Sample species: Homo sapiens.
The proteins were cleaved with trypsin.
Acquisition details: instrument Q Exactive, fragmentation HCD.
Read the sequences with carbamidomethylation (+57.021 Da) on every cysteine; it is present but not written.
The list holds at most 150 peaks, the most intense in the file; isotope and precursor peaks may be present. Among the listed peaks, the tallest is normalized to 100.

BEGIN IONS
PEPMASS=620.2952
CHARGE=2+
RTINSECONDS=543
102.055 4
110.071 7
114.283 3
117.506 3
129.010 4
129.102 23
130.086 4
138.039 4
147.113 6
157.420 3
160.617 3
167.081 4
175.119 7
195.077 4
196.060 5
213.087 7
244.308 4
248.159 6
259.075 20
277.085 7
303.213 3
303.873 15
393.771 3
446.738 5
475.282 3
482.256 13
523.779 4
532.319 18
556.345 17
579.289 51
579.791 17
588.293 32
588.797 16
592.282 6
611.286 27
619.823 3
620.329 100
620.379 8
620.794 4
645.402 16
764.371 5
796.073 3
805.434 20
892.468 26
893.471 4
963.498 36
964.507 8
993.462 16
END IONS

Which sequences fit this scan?
1) EM[+15.9949]ASCITQRK: 99%

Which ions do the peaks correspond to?
y1 at 147.113; y2 at 303.213; y4 at 532.319; y5 at 645.402; y6 at 805.434; y7 at 892.468; y7^2 at 446.738; y8 at 963.498; y8^2 at 482.256; b2 at 277.085; y1-H2O at 129.102; y1-NH3 at 130.086; b2-CH4SO at 213.087; b2-H2O at 259.075; a1 at 102.055; p-CH4SO^2 at 588.293; p-H2O^2 at 611.286; p-CH4SO^2 13C at 588.797; y7 13C at 893.471; y8 13C at 964.507

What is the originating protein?
Pre-rRNA-processing protein TSR2 homolog (TSR2, Q969E8), residues 110 to 119.